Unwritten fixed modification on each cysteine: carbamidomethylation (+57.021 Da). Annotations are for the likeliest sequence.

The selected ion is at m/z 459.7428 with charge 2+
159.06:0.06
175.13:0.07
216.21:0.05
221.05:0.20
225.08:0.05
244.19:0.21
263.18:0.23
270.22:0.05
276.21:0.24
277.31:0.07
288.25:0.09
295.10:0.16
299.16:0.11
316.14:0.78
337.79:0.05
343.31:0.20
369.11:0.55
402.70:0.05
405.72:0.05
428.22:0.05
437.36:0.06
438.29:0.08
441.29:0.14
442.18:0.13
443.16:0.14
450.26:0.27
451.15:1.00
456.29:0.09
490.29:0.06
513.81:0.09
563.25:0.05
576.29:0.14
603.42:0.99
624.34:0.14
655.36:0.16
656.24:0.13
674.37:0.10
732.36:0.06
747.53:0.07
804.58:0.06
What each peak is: 175.13: y1 | 288.25: a2 | 299.16: b2-NH3 | 316.14: b2 | 343.31: y3 | 438.29: y4-H2O | 451.15: parent-H2O²⁺ | 456.29: y4 | 576.29: b4 | 603.42: y5 | 732.36: y6
Putative peptide: WEFIAPR
Reliability: very strong
Other possibilities: none in contention
Formula: C45H63N11O10 | Error: -5.3 ppm | Intensity explained: 50% | Backbone bonds with an ion: 5 of 6 | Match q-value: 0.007 | Protein: LAA1-like C-terminal TPR repeats domain-containing protein (AB1Y20_022238, A0AB34JHT4) | Position in protein: 1228-1234 | Organism: Prymnesium parvum | Measured neutral mass: 917.471 Da

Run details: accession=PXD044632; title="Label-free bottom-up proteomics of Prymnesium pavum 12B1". Sample from Prymnesium parvum. Recorded for this sample: strain: 12B1; material: lyophilized cell pellet; extract: tryptic peptides (urea/SDS lysate). Enzymatic digestion was performed using trypsin. Recorded with CID fragmentation (instrument: Orbitrap Fusion). Fragments were measured at unit resolution, so match them within 0.5 m/z.